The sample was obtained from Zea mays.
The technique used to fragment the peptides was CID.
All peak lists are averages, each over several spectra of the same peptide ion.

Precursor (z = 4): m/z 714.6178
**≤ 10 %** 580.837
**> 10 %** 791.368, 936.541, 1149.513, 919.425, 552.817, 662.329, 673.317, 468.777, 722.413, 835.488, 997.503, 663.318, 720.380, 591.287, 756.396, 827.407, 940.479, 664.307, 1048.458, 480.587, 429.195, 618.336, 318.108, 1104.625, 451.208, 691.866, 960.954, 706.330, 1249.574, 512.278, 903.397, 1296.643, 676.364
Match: PSLKPAAGITPAMFGAPVTEQEAEDLSK
Estimated confidence: almost certain
Alternatives: none
Elemental formula: C126H203N31O42S
Calculated mass: 2854.4423 Da
Bonds covered: 14 of 27
Fragment assignments: 429.195 is int AEDL, 451.208 is y8-H2O(2+), 468.777 is b10(2+), 552.817 is b12(2+), 591.287 is y5, 618.336 is b13(2+), 662.329 is y6, 664.307 is y12-H2O(2+), 673.317 is y12(2+), 691.866 is b14(2+), 720.380 is b15(2+), 722.413 is b8, 791.368 is y7, 835.488 is b9, 903.397 is y17-NH3(2+), 919.425 is y8, 936.541 is b10, 1048.458 is y9, 1104.625 is b12, 1149.513 is y10